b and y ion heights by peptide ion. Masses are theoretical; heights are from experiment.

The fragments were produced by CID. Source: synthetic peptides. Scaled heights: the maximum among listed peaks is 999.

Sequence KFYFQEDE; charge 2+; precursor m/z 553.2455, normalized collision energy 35
• 263.087 → 418 <y2>
• 276.171 → 193 <b2>
• 357.684 → 7 <b5(2+)>
• 392.130 → 375 <y3>
• 422.205 → 82 <b6(2+)>
• 439.234 → 781 <b3>
• 479.719 → 215 <b7(2+)>
• 520.189 → 612 <y4>
• 586.302 → 808 <b4>
• 667.257 → 735 <y5>
• 714.361 → 999 <b5>
• 830.320 → 309 <y6>
• 843.404 → 969 <b6>
• 958.430 → 921 <b7>
• 977.389 → 21 <y7>

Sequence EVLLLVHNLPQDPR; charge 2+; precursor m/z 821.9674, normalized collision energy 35
• 272.172 → 507 <y2>
• 342.202 → 34 <b3>
• 387.199 → 11 <y3>
• 420.222 → 8 <y7(2+)>
• 455.286 → 48 <b4>
• 488.752 → 15 <y8(2+)>
• 515.257 → 16 <y4>
• 516.316 → 16 <b9(2+)>
• 538.286 → 15 <y9(2+)>
• 568.370 → 77 <b5>
• 612.310 → 234 <y5>
• 628.872 → 20 <b11(2+)>
• 651.370 → 53 <y11(2+)>
• 667.439 → 46 <b6>
• 686.385 → 26 <b12(2+)>
• 707.912 → 63 <y12(2+)>
• 725.394 → 70 <y6>
• 757.446 → 58 <y13(2+)>
• 804.498 → 435 <b7>
• 839.437 → 107 <y7>
• 918.541 → 82 <b8>
• 976.496 → 209 <y8>
• 1031.625 → 251 <b9>
• 1075.564 → 115 <y9>
• 1128.678 → 32 <b10>
• 1188.648 → 65 <y10>
• 1256.736 → 33 <b11>
• 1301.732 → 15 <y11>
• 1371.763 → 999 <b12>
• 1414.817 → 5 <y12>
• 1468.816 → 19 <b13>
• 1513.885 → 8 <y13>

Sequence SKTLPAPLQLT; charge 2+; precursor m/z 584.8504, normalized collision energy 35
• 216.134 → 115 <b2>
• 233.150 → 94 <y2>
• 264.163 → 2 <b5(2+)>
• 317.182 → 27 <b3>
• 348.208 → 6 <b7(2+)>
• 361.208 → 41 <y3>
• 430.266 → 664 <b4>
• 468.779 → 138 <b9(2+)>
• 474.292 → 18 <y4>
• 525.321 → 575 <b10(2+)>
• 527.319 → 74 <b5>
• 541.334 → 23 <y10(2+)>
• 571.345 → 674 <y5>
• 598.356 → 390 <b6>
• 642.382 → 112 <y6>
• 695.409 → 14 <b7>
• 739.435 → 999 <y7>
• 808.493 → 100 <b8>
• 852.519 → 42 <y8>
• 936.551 → 316 <b9>
• 953.567 → 205 <y9>
• 1049.635 → 65 <b10>

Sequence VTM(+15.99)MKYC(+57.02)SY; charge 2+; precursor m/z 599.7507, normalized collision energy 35
• 182.081 → 53 <y1>
• 201.123 → 75 <b2>
• 269.113 → 190 <y2>
• 304.151 → 2 <b5(2+)>
• 348.159 → 30 <b3>
• 360.655 → 1 <y5(2+)>
• 426.175 → 3 <y6(2+)>
• 429.144 → 105 <y3>
• 465.698 → 38 <b7(2+)>
• 479.199 → 95 <b4>
• 499.693 → 999 <y7(2+)>
• 509.214 → 200 <b8(2+)>
• 550.216 → 363 <y8(2+)>
• 592.207 → 28 <y4>
• 607.294 → 26 <b5>
• 720.302 → 178 <y5>
• 770.358 → 135 <b6>
• 851.343 → 101 <y6>
• 930.388 → 286 <b7>
• 998.378 → 381 <y7>
• 1017.420 → 116 <b8>
• 1099.426 → 50 <y8>

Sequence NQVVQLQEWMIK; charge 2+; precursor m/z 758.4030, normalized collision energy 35
• 243.109 → 204 <b2>
• 260.197 → 51 <y2>
• 342.177 → 483 <b3>
• 391.237 → 198 <y3>
• 417.713 → 3 <y6(2+)>
• 441.246 → 242 <b4>
• 474.255 → 3 <y7(2+)>
• 569.304 → 88 <b5>
• 577.317 → 318 <y4>
• 587.818 → 22 <y9(2+)>
• 637.352 → 30 <y10(2+)>
• 682.388 → 244 <b6>
• 701.382 → 60 <y11(2+)>
• 706.359 → 358 <y5>
• 810.447 → 115 <b7>
• 834.418 → 502 <y6>
• 939.489 → 165 <b8>
• 947.502 → 427 <y7>
• 1075.560 → 927 <y8>
• 1125.569 → 217 <b9>
• 1174.629 → 999 <y9>
• 1256.609 → 194 <b10>
• 1273.697 → 692 <y10>
• 1369.693 → 321 <b11>
• 1401.756 → 2 <y11>

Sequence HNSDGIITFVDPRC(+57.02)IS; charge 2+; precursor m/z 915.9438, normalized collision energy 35
• 339.141 → 3 <b3>
• 379.165 → 6 <y3>
• 454.168 → 48 <b4>
• 493.241 → 9 <b9(2+)>
• 497.245 → 13 <y8(2+)>
• 511.190 → 23 <b5>
• 535.266 → 9 <y4>
• 600.288 → 13 <b11(2+)>
• 604.311 → 18 <y10(2+)>
• 624.274 → 70 <b6>
• 632.318 → 999 <y5>
• 689.363 → 19 <y12(2+)>
• 737.358 → 105 <b7>
• 747.345 → 71 <y6>
• 790.393 → 31 <y14(2+)>
• 806.880 → 75 <b14(2+)>
• 838.405 → 75 <b8>
• 846.414 → 37 <y7>
• 847.414 → 56 <y15(2+)>
• 863.422 → 158 <b15(2+)>
• 985.474 → 42 <b9>
• 993.482 → 56 <y8>
• 1084.542 → 90 <b10>
• 1094.530 → 67 <y9>
• 1199.569 → 736 <b11>
• 1207.614 → 72 <y10>
• 1296.622 → 7 <b12>
• 1320.698 → 10 <y11>
• 1377.719 → 56 <y12>
• 1452.723 → 4 <b13>
• 1492.746 → 19 <y13>
• 1579.778 → 29 <y14>
• 1693.821 → 7 <y15>

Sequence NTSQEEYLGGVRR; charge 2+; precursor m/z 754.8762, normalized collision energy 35
• 216.098 → 73 <b2>
• 303.130 → 47 <b3>
• 329.211 → 25 <y6(2+)>
• 331.220 → 62 <y2>
• 410.743 → 352 <y7(2+)>
• 430.288 → 76 <y3>
• 431.188 → 69 <b4>
• 475.264 → 789 <y8(2+)>
• 487.310 → 191 <y4>
• 539.786 → 258 <y9(2+)>
• 544.331 → 437 <y5>
• 560.231 → 242 <b5>
• 603.815 → 139 <y10(2+)>
• 647.331 → 999 <y11(2+)>
• 657.415 → 235 <y6>
• 667.820 → 169 <b12(2+)>
• 689.274 → 444 <b6>
• 697.855 → 532 <y12(2+)>
• 820.479 → 866 <y7>
• 852.337 → 107 <b7>
• 949.521 → 439 <y8>
• 965.421 → 127 <b8>
• 1022.443 → 120 <b9>
• 1078.564 → 100 <y9>
• 1079.464 → 77 <b10>
• 1178.532 → 40 <b11>
• 1206.623 → 52 <y10>
• 1293.655 → 40 <y11>
• 1334.634 → 757 <b12>
• 1394.702 → 12 <y12>

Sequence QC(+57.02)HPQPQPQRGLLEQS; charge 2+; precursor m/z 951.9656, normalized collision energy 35
• 363.151 → 20 <y3>
• 426.155 → 107 <b3>
• 476.235 → 62 <y4>
• 487.219 → 16 <b8(2+)>
• 514.280 → 4 <y9(2+)>
• 523.208 → 39 <b4>
• 578.309 → 18 <y10(2+)>
• 589.319 → 39 <y5>
• 629.299 → 33 <b10(2+)>
• 646.341 → 57 <y6>
• 651.267 → 105 <b5>
• 657.810 → 13 <b11(2+)>
• 690.865 → 7 <y12(2+)>
• 714.352 → 70 <b12(2+)>
• 739.392 → 568 <y13(2+)>
• 770.894 → 162 <b13(2+)>
• 802.442 → 122 <y7>
• 807.921 → 999 <y14(2+)>
• 835.415 → 381 <b14(2+)>
• 876.378 → 199 <b7>
• 887.936 → 223 <y15(2+)>
• 930.500 → 11 <y8>
• 973.431 → 13 <b8>
• 1027.553 → 403 <y9>
• 1101.489 → 16 <b9>
• 1155.612 → 15 <y10>
• 1252.664 → 786 <y11>
• 1257.591 → 59 <b10>
• 1314.612 → 9 <b11>
• 1380.723 → 45 <y12>
• 1427.696 → 38 <b12>
• 1477.776 → 656 <y13>
• 1540.780 → 19 <b13>
• 1614.835 → 21 <y14>